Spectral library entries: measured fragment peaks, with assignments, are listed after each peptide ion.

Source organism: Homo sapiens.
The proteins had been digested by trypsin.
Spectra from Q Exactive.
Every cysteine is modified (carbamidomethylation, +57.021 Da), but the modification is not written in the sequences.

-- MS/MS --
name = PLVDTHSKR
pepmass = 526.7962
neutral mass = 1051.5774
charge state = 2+
#m/z | abundance | Ion
101.07 | 0.62 | 
102.06 | 0.13 | 
104.05 | 0.15 | 
110.07 | 0.26 | imm H
120.08 | 0.30 | 
129.07 | 0.12 | 
129.10 | 0.76 | 
130.09 | 0.15 | 
136.08 | 0.23 | 
147.11 | 0.20 | 
157.13 | 0.15 | 
165.02 | 0.17 | 
169.13 | 0.13 | 
173.13 | 0.31 | 
175.12 | 0.37 | y1
178.05 | 0.15 | 
183.08 | 0.22 | 
183.15 | 0.86 | a2
185.06 | 0.17 | 
185.13 | 0.13 | 
185.17 | 0.14 | 
187.11 | 0.31 | 
200.10 | 0.40 | 
204.13 | 0.42 | 
210.02 | 0.41 | 
211.14 | 0.71 | b2
215.10 | 0.17 | 
217.14 | 0.20 | 
279.13 | 0.75 | 
295.62 | 0.20 | 
305.18 | 0.17 | 
315.00 | 0.14 | 
316.00 | 0.16 | 
319.11 | 0.17 | 
347.11 | 0.18 | 
352.16 | 0.13 | 
362.20 | 0.35 | 
376.13 | 0.14 | 
379.69 | 0.35 | 
404.13 | 0.27 | 
421.73 | 0.19 | y7^2
449.24 | 0.78 | 
462.13 | 0.15 | 
478.27 | 0.19 | y8^2
490.13 | 0.22 | 
501.14 | 0.36 | 
519.15 | 0.81 | 
559.28 | 0.17 | 
560.26 | 0.28 | 
577.29 | 0.29 | 
590.23 | 0.26 | 
618.22 | 0.40 | 
628.35 | 0.40 | y5
648.33 | 1.00 | 
689.26 | 0.12 | 
731.31 | 0.13 | 
743.38 | 0.63 | y6
759.36 | 0.31 | 
776.39 | 0.18 | 
842.45 | 0.75 | y7
847.43 | 0.33 | 
851.45 | 0.20 | 
955.54 | 0.21 | y8
992.46 | 0.12 | 
Posterior probability: 99%